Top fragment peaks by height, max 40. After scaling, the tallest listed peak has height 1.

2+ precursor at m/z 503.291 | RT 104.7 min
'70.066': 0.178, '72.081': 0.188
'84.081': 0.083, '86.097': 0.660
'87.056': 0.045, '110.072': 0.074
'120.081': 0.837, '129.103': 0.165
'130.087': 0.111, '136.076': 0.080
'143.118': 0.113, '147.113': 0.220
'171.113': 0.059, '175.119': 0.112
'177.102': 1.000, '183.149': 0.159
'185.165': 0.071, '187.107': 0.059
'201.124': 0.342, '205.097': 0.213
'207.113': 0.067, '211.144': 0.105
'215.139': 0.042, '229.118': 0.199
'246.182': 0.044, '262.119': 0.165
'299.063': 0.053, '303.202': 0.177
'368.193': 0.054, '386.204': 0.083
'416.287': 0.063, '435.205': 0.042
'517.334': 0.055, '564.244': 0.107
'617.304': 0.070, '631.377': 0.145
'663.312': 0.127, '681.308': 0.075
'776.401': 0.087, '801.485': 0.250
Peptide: GFGLNTIGVK (99%)
PTMs: none | Theoretical neutral mass: 1004.5655 Da | Explained intensity: 70% | Cleavages seen: 8 of 9 | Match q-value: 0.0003 | Protein: SAM50-like protein gop-3 (gop-3, P46576) | Precursor neutral mass: 1004.567 Da | Order taken from the database: G1-F2
Peak labels: 72.081 immonium V, 84.081 immonium K-NH3, 86.097 immonium L/I, 87.056 immonium N, 120.081 immonium F, 129.103 y1-H2O, 130.087 y1-NH3, 143.118 int GL-CO, 147.113 y1, 171.113 int GL, 177.102 a2, 205.097 b2, 215.139 int TI, 246.182 y2, 262.119 b3, 303.202 y3, 386.204 int GLNT, 416.287 y4, 517.334 y5, 631.377 y6, 801.485 y8

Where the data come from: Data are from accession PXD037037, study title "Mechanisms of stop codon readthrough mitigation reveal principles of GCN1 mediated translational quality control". Organisms in this study: Caenorhabditis elegans and Homo sapiens. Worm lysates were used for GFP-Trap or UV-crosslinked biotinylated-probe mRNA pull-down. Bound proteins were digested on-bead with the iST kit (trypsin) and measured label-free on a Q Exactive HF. Proteolysis: trypsin. Setup: Q Exactive HF, HCD.